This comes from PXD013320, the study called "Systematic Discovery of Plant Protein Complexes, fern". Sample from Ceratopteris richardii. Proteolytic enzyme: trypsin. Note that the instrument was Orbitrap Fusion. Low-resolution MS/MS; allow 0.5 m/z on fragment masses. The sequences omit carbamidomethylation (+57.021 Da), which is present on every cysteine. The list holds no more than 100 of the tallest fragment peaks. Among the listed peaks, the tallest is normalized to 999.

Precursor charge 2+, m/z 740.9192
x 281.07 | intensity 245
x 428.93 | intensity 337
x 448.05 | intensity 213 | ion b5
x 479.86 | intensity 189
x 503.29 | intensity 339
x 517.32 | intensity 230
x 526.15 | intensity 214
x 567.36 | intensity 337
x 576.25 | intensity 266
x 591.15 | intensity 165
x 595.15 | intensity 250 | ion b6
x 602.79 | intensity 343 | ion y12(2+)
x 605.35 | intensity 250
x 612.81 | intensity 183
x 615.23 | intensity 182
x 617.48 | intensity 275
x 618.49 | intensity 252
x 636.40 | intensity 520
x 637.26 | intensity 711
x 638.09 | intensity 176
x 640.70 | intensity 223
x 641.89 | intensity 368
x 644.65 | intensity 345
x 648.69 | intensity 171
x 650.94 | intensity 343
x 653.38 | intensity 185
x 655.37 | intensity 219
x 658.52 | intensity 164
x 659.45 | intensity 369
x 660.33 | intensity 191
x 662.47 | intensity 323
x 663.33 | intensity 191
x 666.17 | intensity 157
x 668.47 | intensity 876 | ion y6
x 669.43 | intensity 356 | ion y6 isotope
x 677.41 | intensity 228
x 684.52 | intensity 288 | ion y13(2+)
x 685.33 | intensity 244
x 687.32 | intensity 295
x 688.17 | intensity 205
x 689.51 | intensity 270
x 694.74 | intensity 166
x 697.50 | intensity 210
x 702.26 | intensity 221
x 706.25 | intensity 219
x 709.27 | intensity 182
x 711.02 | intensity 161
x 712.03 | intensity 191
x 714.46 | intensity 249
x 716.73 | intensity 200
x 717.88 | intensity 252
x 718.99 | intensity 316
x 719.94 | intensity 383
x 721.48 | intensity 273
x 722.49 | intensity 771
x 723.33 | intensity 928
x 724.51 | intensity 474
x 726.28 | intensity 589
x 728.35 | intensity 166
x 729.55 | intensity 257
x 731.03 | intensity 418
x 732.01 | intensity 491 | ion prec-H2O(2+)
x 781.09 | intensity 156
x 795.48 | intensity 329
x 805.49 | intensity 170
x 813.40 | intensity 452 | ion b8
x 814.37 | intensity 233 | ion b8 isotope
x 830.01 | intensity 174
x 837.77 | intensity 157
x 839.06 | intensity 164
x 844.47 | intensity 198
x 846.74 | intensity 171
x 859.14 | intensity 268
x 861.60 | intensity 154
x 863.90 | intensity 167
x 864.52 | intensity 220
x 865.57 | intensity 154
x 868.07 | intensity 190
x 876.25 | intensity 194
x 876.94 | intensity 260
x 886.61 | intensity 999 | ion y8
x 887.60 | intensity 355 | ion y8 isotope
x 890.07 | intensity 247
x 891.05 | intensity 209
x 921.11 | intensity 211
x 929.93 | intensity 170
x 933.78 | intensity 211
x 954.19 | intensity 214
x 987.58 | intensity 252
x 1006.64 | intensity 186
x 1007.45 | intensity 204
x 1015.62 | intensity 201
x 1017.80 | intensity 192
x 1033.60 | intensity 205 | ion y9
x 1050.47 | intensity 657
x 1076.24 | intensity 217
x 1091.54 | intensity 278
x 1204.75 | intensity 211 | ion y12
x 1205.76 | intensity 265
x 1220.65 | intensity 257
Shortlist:
1. LYGGGFFAPIGLLR (fairly confident, 90%)
Precursor mass error: +0.0 ppm
Bond coverage: 5 of 13
Organism: Ceratopteris richardii
Residues whose order the peaks leave open: F7-A8, P9-R14